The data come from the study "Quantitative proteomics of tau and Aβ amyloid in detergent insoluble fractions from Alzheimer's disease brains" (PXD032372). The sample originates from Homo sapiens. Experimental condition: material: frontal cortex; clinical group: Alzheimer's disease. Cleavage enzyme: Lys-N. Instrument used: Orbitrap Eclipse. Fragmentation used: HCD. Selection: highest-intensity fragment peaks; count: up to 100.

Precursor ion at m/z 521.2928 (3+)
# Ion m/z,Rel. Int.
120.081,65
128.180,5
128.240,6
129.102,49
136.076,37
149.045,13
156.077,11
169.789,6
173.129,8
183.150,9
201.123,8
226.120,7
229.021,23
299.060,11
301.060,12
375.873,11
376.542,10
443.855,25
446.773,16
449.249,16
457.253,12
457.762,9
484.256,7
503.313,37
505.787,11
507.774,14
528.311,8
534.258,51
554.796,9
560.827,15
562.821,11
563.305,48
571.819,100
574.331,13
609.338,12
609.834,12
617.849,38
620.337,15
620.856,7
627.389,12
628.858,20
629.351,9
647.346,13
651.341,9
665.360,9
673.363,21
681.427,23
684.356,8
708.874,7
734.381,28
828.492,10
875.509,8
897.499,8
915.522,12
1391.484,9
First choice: KPLTIGAFSLNSRTG
Certainty: 0.90
Not ruled out: none close
Modifications: none
Backbone bonds with an ion: 5 of 14
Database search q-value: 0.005
Source protein: Copine-5 (CPNE5, Q9HCH3)
Species: Homo sapiens
Precursor neutral mass: 1560.857 Da
Stretches of unproven order: K1-A7, S12-G15
Matched peaks:
120.081 immonium F
534.258 y5
562.821 b11-18^2
571.819 b11^2
647.346 y6
681.427 b7
708.874 y14-17^2
734.381 y7
828.492 b8
897.499 b9-18
915.522 b9